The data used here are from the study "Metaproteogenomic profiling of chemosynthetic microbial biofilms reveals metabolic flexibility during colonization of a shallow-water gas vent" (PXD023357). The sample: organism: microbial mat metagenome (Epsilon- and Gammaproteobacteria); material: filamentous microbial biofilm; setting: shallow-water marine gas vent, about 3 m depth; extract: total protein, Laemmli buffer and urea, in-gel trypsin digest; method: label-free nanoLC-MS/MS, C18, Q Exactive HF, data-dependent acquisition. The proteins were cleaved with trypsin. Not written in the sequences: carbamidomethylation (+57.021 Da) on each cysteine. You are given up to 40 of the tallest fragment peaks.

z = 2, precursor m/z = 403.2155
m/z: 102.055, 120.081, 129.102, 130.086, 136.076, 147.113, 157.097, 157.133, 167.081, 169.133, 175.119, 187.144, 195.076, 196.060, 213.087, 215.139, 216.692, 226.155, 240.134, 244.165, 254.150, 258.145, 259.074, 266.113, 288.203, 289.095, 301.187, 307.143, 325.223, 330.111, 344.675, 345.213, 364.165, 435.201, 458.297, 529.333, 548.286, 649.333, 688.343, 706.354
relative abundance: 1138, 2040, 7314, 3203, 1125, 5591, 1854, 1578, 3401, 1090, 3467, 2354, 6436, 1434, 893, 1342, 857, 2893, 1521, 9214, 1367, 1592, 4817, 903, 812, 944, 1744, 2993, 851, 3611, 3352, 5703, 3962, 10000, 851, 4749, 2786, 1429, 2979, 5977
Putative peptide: VGTIAGCK - 0.99
Modifications: only the fixed ones; Precursor error: +0.1 ppm; Backbone bonds with an ion: 7 of 7; Measured neutral mass: 804.416 Da; Order not shown by the fragments: none
Ion assignments: 147.113 (y1), 307.143 (y2), 364.165 (y3), 435.201 (y4), 548.286 (y5), 649.333 (y6), 706.354 (y7), 157.097 (b2), 258.145 (b3), 130.086 (y1-NH3), 688.343 (y7-H2O), 344.675 (y7-H2O(2+)), 240.134 (b3-H2O), 129.102 (a2), 187.144 (internal-TI-CO), 215.139 (internal-TI), 289.095 (internal-AGC)